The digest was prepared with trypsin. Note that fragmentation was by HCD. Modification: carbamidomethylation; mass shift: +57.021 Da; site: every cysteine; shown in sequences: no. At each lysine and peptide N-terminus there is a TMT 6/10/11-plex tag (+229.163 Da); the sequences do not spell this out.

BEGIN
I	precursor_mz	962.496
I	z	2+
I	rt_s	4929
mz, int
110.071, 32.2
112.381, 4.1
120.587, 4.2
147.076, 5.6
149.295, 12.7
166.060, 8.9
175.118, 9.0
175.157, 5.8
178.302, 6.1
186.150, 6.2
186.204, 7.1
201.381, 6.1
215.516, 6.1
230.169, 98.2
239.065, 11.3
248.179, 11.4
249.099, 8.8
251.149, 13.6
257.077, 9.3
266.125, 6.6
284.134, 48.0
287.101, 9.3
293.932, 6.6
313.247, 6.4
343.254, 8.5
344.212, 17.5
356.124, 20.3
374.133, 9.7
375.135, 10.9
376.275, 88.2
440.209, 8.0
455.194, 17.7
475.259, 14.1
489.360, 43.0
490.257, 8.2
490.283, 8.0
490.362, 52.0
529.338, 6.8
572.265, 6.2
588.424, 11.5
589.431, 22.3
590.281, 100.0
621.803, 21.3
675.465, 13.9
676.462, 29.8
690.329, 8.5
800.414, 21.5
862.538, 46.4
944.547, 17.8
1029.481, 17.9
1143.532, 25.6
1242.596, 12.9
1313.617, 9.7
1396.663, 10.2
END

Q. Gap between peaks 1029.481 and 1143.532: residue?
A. The residue matching the gap of 114.051 is asparagine (N), residue mass 114.043.

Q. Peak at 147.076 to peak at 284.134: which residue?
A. Difference 137.058, in line with histidine (H) (residue mass 137.059).

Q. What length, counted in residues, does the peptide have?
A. Length: 15 residues.

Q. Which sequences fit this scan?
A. NMDPLNDNVATLLHQ, probability 0.99

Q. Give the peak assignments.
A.
* 110.071 = imm H
* 147.076 = y1
* 230.169 = intact tag
* 266.125 = y2-H2O
* 284.134 = y2
* 344.212 = b1
* 475.259 = b2
* 572.265 = b3-H2O
* 590.281 = b3
* 800.414 = b5
* 1029.481 = b7
* 1143.532 = b8
* 1242.596 = b9
* 1313.617 = b10
* 1396.663 = b11-H2O

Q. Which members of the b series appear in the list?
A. b1, b2, b3, b5, b7, b8, b9 and b10.

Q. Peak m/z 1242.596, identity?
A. m/z 1242.596 is b9: the first 9 residues (NMDPLNDNV), charge 1+.

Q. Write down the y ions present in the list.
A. y1 and y2.

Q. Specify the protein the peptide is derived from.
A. Myosin-10 (MYH10, P35580, Homo sapiens), residues 595 to 609; it is shared, with other genes numbering 1.